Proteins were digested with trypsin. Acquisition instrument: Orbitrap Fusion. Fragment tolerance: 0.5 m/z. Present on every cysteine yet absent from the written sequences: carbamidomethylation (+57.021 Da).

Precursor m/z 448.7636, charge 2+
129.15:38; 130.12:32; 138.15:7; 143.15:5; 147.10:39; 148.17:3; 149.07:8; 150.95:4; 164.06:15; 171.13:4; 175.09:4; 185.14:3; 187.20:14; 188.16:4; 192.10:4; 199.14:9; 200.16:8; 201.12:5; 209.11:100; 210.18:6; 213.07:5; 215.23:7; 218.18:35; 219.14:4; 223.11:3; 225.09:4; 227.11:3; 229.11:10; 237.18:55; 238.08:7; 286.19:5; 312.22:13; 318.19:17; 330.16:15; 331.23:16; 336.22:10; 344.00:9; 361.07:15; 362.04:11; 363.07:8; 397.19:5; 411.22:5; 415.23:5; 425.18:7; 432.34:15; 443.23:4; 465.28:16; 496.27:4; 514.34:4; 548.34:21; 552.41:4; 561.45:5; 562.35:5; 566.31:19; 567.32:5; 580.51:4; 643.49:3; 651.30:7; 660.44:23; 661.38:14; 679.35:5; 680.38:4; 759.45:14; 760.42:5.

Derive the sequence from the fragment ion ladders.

The precursor at m/z 448.7636, charge 2+, has a neutral mass of 895.513 Da.

y series, read from the C-terminus, starting from water plus a proton (19.018):
y1 147.10: +128.08 = K/Q
y2 218.18: +71.08 = A
y3 331.23: +113.05 = L/I
y4 432.34: +101.11 = T
y6 660.44: +228.10 = a gap, perhaps D + L/I, or E + V, or M + P, or N + N
y7 759.45: +99.01 = V
From the final y ion to the full peptide (MH+): 137.07 = H

Take a proton (1.007) as the start and read the b series from the N-terminus:
b2 237.18: +236.17 = a gap, perhaps H + V
b3 336.22: +99.04 = V
b4 465.28: +129.06 = E
b5 566.31: +101.03 = T
b6 679.35: +113.04 = L/I
Between the last b ion and the whole peptide (MH+ - H2O): 199.16 = a gap, perhaps A + K/Q

It matches HVVETLAK, which is 895.513 Da by calculation. Caveat: nothing in these steps tells L from I or K from Q.

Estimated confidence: secure, 99%
Annotation:
129.15	y1-H2O
147.10	y1
209.11	a2
218.18	y2
237.18	b2
318.19	b3-H2O
331.23	y3
336.22	b3
415.23	y4-NH3
432.34	y4
465.28	b4
548.34	b5-H2O
566.31	b5
567.32	b5 13C
643.49	y6-NH3
660.44	y6
679.35	b6
759.45	y7
760.42	y7 13C